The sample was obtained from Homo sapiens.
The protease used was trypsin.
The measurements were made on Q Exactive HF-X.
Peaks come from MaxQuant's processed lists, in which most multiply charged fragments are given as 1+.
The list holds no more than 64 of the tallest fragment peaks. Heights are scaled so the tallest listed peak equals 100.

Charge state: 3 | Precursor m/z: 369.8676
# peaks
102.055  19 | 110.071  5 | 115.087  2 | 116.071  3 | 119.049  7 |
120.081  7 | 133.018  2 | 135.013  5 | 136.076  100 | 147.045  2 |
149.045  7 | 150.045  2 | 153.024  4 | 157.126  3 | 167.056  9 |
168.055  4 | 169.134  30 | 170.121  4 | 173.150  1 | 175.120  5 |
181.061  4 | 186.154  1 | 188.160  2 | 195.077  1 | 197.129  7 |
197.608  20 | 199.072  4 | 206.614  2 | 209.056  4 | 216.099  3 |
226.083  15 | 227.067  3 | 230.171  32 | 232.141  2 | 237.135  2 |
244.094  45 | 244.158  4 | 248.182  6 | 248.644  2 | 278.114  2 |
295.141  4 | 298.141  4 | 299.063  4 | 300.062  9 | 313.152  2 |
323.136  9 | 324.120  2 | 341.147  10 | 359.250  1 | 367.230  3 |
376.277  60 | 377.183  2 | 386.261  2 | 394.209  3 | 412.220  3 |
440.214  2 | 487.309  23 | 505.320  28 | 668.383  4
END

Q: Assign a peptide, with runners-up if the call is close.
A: ENPVYEK[TMT6plex] [0.98]

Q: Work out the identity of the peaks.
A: {"136.076": "Imm-Y", "376.277": "y1", "244.094": "b2", "230.171": "whole tag", "169.134": "internal PV-CO", "505.320": "y2", "487.309": "y2-H2O", "102.055": "a1", "226.083": "b2-H2O", "341.147": "b3", "323.136": "b3-H2O", "197.129": "internal PV", "668.383": "y3", "244.158": "y2-H2O^2", "412.220": "a4", "216.099": "a2", "227.067": "b2-NH3", "440.214": "b4", "324.120": "b3-NH3", "313.152": "a3", "359.250": "y1-NH3"}

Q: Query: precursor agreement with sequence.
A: We calculate m/z 369.8676, so the error is -0.1 ppm.

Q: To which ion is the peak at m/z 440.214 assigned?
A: Identity of m/z 440.214: b4 - the first 4 residues (ENPV), charge 1+.

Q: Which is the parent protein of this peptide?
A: Large ribosomal subunit protein uL18 (RPL5, P46777), residues 249 to 255.